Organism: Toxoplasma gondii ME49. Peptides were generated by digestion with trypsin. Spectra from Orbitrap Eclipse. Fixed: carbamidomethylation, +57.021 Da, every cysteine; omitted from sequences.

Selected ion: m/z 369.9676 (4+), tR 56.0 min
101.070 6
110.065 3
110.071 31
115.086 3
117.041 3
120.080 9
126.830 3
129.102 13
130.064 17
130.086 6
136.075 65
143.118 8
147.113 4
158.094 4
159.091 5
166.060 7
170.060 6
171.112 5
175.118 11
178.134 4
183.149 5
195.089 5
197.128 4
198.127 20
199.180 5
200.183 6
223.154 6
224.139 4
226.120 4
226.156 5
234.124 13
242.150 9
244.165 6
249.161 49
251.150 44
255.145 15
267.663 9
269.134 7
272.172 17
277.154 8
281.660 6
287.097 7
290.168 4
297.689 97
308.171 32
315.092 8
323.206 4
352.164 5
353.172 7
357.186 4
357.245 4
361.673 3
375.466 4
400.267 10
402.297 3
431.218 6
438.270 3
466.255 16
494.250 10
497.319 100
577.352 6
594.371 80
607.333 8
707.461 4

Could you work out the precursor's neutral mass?
Multiplying (m/z − 1.00728) by 4 gives a neutral mass of 1475.841 Da.

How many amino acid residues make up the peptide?
A total of 12 residues.

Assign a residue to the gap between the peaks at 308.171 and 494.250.
For a gap of 186.079, the match is tryptophan (W), with residue mass 186.079.

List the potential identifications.
LHGWLYLPPKPR
Certainty: 99%
Also possible: none found

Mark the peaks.
y4 497.32
y5(2+) 297.69
y5 594.37
Y immonium 136.08
y4(2+) 249.16
b2 251.15
b3 308.17
H immonium 110.07
y2 272.17
a4 466.26
y2-NH3 255.15
y1 175.12
y3 400.27
b4 494.25
b5 607.33
internal LY 277.15
a2 223.15
W immonium 159.09
internal HG 195.09
internal PK 226.16
internal PPK 323.21
y6 707.46
y1-NH3 158.09

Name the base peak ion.
m/z 497.319 is assigned as y4, that is, the last 4 residues (PKPR), charge 1+.

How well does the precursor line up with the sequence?
Calculated m/z 369.9673 implies an error of +0.8 ppm.

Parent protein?
Peptidase S15, putative (TGME49_218540, S8EN43), residues 72 to 83.

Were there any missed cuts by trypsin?
None.